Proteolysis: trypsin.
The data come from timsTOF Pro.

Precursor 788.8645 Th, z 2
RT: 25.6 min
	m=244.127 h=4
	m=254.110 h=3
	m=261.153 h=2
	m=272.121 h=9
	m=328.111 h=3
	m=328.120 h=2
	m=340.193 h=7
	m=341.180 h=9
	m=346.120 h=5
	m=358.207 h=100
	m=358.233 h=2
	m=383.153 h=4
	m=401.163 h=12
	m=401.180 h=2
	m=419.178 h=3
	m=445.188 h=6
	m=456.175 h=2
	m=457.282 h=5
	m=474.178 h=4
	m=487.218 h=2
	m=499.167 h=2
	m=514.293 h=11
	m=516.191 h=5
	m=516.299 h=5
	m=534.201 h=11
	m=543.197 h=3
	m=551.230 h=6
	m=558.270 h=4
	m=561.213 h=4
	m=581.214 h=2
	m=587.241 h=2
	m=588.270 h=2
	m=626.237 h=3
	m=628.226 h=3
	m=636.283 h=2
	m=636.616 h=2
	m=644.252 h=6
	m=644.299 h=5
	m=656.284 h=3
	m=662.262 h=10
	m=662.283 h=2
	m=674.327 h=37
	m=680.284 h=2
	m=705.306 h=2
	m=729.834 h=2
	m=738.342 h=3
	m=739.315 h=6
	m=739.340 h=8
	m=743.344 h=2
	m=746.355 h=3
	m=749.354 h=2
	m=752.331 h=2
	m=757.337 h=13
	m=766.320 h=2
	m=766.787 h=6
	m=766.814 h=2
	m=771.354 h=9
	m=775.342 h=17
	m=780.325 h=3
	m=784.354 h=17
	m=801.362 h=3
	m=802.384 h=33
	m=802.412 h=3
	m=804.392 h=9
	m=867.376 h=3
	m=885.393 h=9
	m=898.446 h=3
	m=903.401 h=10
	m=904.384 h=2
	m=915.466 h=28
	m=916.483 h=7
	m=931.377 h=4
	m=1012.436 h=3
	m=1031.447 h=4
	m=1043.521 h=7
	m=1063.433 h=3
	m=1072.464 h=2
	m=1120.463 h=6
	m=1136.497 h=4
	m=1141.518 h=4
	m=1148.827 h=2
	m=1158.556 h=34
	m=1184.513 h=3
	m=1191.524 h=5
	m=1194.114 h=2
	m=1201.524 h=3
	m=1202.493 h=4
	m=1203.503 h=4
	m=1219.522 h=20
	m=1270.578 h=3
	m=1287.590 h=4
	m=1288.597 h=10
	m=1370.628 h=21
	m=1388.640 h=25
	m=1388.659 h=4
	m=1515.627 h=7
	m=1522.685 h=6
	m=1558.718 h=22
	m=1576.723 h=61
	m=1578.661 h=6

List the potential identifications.
TSTEDQLQC(+57.02)GVPNK
Confidence: high, 99%
Also possible: none

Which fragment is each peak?
y2-17	244.127
y2	261.153
b3-18	272.121
internal TED-18	328.111
y3-18	340.193
y3-17	341.180
internal TED	346.120
y3	358.207
b4-18	401.163
b4	419.178
y4	457.282
internal TEDQ	474.178
y5	514.293
b5-18	516.191
b5	534.201
b6-18	644.252
y11^2+	644.299
b6	662.262
y6	674.327
y13-17^2+	729.834
y13^2+	738.342
b7-18	757.337
b7	775.342
y7	802.384
b8-18	885.393
y8-17	898.446
b8	903.401
y8	915.466
y9	1043.521
b9	1063.433
b10	1120.463
y10-17	1141.518
y10	1158.556
a11	1191.524
b11-18	1201.524
b11-17	1202.493
b11-17 isotope	1203.503
b11	1219.522
y11-17	1270.578
y11	1287.590
y12-18	1370.628
y12	1388.640
precursor	1576.723

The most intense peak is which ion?
Identity of m/z 358.207: y3 - the last 3 residues (PNK), charge 1+.

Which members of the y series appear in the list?
y2, y3, y4, y5, y6, y7, y8, y9, y10, y11, y12 and y13.

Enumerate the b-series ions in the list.
b4, b5, b6, b7, b8, b9, b10 and b11.

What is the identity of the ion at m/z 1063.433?
The peak at m/z 1063.433 is the ion b9, which here means the first 9 residues (TSTEDQLQC), charge 1+.